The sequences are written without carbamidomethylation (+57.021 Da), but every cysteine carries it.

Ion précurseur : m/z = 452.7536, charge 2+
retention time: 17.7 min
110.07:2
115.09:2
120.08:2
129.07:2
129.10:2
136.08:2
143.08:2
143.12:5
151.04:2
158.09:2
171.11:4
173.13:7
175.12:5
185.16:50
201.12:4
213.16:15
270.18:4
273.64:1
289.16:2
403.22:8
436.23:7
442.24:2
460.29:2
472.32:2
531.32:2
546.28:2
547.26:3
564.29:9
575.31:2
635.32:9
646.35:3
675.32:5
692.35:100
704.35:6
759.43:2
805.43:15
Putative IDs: {"VLGAQFNR": "very strong, 99%"}
Elemental formula: C40H65N13O11
Precursor error: -0.0 ppm
Matched intensity: 84%
Bond coverage: 7 of 7
Precursor neutral mass: 903.493 Da
Residues whose order the peaks leave open: none
What each peak is:
110.07:2 = ?
115.09:2 = ?
120.08:2 = immonium F
129.07:2 = int. GA
129.10:2 = ?
136.08:2 = ?
143.08:2 = ?
143.12:5 = int. LG-28
151.04:2 = ?
158.09:2 = y1-17
171.11:4 = int. LG
173.13:7 = ?
175.12:5 = y1
185.16:50 = a2
201.12:4 = ?
213.16:15 = b2
270.18:4 = b3
273.64:1 = ?
289.16:2 = y2
403.22:8 = y7^2
436.23:7 = y3
442.24:2 = ?
460.29:2 = ?
472.32:2 = ?
531.32:2 = ?
546.28:2 = ?
547.26:3 = y4-17
564.29:9 = y4
575.31:2 = ?
635.32:9 = y5
646.35:3 = ?
675.32:5 = y6-17
692.35:100 = y6
704.35:6 = ?
759.43:2 = ?
805.43:15 = y7

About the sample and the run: Experimental condition: material: biological traces on historical clothing; extract: SDS-PAGE single band, trypsin digest. Proteolysis was carried out with trypsin. Instrument of acquisition: Orbitrap Astral.